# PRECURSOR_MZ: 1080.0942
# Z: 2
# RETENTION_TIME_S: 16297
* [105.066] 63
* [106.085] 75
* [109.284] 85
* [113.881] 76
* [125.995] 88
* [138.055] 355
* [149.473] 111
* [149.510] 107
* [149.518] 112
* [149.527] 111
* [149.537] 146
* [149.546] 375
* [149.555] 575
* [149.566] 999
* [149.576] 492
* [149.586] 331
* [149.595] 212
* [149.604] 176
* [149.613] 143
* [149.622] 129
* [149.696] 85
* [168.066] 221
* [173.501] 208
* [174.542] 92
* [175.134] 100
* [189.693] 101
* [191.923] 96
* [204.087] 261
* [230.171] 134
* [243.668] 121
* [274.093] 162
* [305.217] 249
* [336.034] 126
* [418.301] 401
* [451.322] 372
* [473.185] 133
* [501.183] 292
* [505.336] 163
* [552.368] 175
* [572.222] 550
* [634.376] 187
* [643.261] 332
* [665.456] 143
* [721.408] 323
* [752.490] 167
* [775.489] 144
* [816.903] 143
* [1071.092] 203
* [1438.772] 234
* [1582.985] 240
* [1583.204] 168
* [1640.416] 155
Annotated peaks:
* 451.322 = y1
* 552.368 = y2
* 665.456 = y3
* 752.490 = y4
* 1438.772 = y10
* 418.301 = b1
* 505.336 = b2
* 634.376 = b3
* 721.408 = b4
* 1071.092 = p-H2O^2+
* 305.217 = whole tag
Best match: (+304.21)-ISESPSEIMESLTK(+304.21)
Estimated probability: 99%
Close rivals: none
Modified residues: a TMTpro tag on the N-terminus and a TMTpro tag on K14; Molecular formula: C81[13C]14H161N17[15N]4O32S; Monoisotopic mass: 2158.1688 Da; Precursor error: +2.3 ppm; Bond coverage: 8 of 13; Protein's organism: Mus musculus; Stretches of unproven order: P5-E10

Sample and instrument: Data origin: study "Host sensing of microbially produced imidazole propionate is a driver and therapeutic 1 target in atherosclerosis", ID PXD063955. Derived from Mus musculus. For digestion, trypsin was used. Acquired on Orbitrap Fusion with HCD.